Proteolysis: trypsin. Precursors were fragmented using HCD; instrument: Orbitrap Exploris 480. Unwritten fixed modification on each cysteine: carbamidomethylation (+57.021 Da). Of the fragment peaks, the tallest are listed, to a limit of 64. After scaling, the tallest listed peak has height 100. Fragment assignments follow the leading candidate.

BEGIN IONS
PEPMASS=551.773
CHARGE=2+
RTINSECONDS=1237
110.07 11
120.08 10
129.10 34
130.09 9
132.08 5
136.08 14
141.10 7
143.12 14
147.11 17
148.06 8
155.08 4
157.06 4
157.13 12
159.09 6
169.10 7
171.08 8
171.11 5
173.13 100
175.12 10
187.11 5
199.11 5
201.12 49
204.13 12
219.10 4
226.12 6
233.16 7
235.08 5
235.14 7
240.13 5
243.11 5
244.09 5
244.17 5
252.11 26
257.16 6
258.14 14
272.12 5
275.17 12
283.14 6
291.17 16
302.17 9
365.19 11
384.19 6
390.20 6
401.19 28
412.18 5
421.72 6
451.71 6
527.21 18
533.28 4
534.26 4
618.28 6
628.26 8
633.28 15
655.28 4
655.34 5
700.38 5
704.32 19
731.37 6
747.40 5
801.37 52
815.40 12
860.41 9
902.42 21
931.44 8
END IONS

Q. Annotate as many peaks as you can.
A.
- 147.11: y1 +K
- 275.17: y2 +Q
- 390.20: y3 +D
- 633.28: y5 +NE
- 704.32: y6 +A
- 801.37: y7 +P
- 401.19: y7²⁺
- 902.42: y8 +T
- 451.71: y8²⁺
- 201.12: b2 +SI
- 302.17: b3 +T
- 129.10: y1-H2O
- 130.09: y1-NH3
- 257.16: y2-H2O
- 258.14: y2-NH3
- 173.13: a2
- 141.10: int(PA-CO)
- 169.10: int(PA)
- 171.11: int(TP-CO)
- 199.11: int(TP)
- 244.09: int(NE)
- 283.14: int(PAN)
- 384.19: int(TPAN)
- 412.18: int(PANE)
- 527.21: int(PANED)

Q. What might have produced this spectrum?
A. SITPANEDQK [0.99]

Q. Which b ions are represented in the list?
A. b2 and b3.